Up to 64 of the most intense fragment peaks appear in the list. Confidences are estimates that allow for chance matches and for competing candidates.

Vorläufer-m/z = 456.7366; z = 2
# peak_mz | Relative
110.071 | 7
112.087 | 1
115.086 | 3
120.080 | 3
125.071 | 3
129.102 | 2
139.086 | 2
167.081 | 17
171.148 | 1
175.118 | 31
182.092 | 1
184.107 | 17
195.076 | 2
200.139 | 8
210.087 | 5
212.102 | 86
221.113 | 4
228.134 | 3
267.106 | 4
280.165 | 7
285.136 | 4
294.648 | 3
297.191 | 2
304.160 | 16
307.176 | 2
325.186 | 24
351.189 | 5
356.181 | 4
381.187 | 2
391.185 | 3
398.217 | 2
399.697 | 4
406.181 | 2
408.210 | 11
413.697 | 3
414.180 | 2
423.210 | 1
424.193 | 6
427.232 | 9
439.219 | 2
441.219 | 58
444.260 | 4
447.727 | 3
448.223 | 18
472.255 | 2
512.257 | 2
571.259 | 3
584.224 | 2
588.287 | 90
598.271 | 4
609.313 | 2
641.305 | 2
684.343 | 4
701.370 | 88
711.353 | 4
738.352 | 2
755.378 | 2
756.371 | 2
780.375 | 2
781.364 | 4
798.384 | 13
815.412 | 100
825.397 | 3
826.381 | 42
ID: PNLFHER, secure, 99%
Modifications: none
Molecular formula: C41H61N13O11
Calculated monoisotopic mass: 911.4613 Da
Intensity explained: 82%
Bond coverage: 6 of 6
Protein: Thioredoxin domain-containing protein 3 (NME8, Q8N427)
Position in protein: 324-330
Organism: Homo sapiens
Peaks accounted for:
- y_1, 175.12
- y_2, 304.16
- y_3, 441.22
- y_4, 588.29
- y_4++, 294.65
- y_5, 701.37
- y_5++, 351.19
- y_6, 815.41
- y_6++, 408.21
- b_2, 212.10
- b_3, 325.19
- b_4, 472.26
- b_5, 609.31
- b_6, 738.35
- y_3-H2O, 423.21
- y_3-NH3, 424.19
- y_4-NH3, 571.26
- y_5-NH3, 684.34
- y_6-NH3, 798.38
- y_6-NH3++, 399.70
- b_2-NH3, 195.08
- b_3-H2O, 307.18
- a_2, 184.11
- a_3, 297.19
- a_4, 444.26
- parent-H2O++, 447.73
- parent-NH3++, 448.22
- NL-CO internal, 200.14
- NL internal, 228.13
- HE internal, 267.11
- FH internal, 285.14
- LFH internal, 398.22
- NLFH internal, 512.26
- Imm-H, 110.07
- Imm-R-NH3, 112.09
- Imm-F, 120.08

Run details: Sampled organism(s): Homo sapiens. Enzymatic digestion was performed using trypsin. Fragmentation method: HCD.